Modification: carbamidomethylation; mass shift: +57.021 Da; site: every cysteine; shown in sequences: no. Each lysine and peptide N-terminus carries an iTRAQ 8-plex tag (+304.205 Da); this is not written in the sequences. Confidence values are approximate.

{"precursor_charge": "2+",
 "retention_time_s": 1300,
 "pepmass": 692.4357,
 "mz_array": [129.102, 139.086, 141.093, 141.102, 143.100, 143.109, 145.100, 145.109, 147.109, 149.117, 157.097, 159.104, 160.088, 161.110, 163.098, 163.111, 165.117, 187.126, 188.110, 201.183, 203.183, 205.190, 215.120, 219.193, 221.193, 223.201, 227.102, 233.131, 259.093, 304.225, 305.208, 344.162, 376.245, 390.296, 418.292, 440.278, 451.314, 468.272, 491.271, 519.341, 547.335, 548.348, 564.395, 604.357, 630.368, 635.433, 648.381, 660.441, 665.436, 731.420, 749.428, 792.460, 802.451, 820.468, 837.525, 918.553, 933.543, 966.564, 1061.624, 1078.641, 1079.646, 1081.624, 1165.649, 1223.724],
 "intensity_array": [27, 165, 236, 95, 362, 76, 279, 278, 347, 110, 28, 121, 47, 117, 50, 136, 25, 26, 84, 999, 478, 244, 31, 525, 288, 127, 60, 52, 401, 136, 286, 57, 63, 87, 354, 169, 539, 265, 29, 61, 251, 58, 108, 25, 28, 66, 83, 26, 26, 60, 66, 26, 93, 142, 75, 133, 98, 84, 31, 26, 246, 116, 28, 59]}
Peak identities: cleaved tag at 305.208, a1 at 390.296, b1 at 418.292, y1 at 451.314, a2 at 519.341, b2 at 547.335, y2 at 564.395, b3-18 at 630.368, y3 at 635.433, b3 at 648.381, b4-18 at 731.420, b4 at 749.428, b5-18 at 802.451, b5 at 820.468, y5 at 837.525, b6 at 933.543, y6 at 966.564
Likeliest peptide: LETTAIK
Certainty: 0.99
Calculated mass: 1382.8594 Da | Share of listed intensity explained: 25% | Cleavages seen: 6 of 6 | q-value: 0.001 | From protein: Thiamine-phosphate synthase (thiE, B0JSC4) | Protein positions: 3-9 | Organism: Microcystis aeruginosa

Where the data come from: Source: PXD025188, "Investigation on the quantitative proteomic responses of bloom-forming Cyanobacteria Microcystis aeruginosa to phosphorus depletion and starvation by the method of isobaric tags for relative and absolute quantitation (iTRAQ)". Organism of origin: Microcystis aeruginosa. Recorded for this sample: strain: FACHB-905; material: cells; medium: BG-11 with varied phosphorus; time: 7 days; mixed conditions: phosphorus 5.4 mg/L (2 replicates), 0.054 mg/L (3 replicates), 0 mg/L (3 replicates); fraction: SCX fraction 7. Proteins were digested with trypsin. Spectra were recorded on Q Exactive HF using HCD fragmentation.